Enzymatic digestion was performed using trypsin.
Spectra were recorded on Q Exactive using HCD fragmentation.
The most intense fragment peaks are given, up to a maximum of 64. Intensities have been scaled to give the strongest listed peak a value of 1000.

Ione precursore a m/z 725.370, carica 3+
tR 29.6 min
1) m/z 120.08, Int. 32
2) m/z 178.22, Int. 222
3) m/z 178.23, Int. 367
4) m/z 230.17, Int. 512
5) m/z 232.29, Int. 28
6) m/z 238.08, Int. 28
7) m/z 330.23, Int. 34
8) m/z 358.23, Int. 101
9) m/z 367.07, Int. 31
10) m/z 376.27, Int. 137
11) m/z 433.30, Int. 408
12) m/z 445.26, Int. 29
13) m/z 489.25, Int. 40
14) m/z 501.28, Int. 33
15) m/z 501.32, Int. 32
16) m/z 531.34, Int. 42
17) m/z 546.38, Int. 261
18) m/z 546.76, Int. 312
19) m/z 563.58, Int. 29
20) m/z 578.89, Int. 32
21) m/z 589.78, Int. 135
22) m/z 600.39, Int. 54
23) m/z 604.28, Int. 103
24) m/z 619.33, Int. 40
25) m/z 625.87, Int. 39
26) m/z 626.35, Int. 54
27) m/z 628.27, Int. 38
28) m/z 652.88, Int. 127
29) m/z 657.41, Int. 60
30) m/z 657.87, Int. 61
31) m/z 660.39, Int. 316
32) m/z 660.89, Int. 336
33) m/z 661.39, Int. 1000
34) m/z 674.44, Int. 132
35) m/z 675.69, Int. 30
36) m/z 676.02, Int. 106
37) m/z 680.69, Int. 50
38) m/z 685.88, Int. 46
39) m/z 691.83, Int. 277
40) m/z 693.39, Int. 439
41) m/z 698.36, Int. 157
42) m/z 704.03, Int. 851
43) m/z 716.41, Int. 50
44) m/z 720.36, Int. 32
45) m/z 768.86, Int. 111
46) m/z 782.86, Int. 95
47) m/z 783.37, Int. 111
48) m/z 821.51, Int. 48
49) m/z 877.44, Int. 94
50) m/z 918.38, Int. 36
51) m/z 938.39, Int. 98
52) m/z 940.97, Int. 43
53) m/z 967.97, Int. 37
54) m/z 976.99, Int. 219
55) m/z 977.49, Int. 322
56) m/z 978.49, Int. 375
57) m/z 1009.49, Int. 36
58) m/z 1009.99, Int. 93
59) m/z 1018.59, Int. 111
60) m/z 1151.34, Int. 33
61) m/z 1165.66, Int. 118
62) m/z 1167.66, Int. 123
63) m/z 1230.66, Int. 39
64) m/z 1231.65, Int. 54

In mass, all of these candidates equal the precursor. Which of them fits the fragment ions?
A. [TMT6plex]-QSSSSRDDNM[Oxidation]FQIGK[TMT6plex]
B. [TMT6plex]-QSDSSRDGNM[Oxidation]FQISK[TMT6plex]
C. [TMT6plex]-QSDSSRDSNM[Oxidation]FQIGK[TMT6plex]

A. The matched b and y ions number 11 for A, 3 for B and 8 for C.

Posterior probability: 0.99
Assignments: 120.08 (imm. F), 230.17 (whole tag), 330.23 (a1), 358.23 (b1), 376.27 (y1), 433.30 (y2), 445.26 (b2), 489.25 (b7^2+), 546.38 (y3), 546.76 (b8^2+), 619.33 (b4), 657.41 (y4-NH3), 674.44 (y4), 704.03 (parent-CH4SO^3+), 821.51 (y5), 977.49 (b7), 978.49 (b7 isotope), 1018.59 (y7-CH4SO)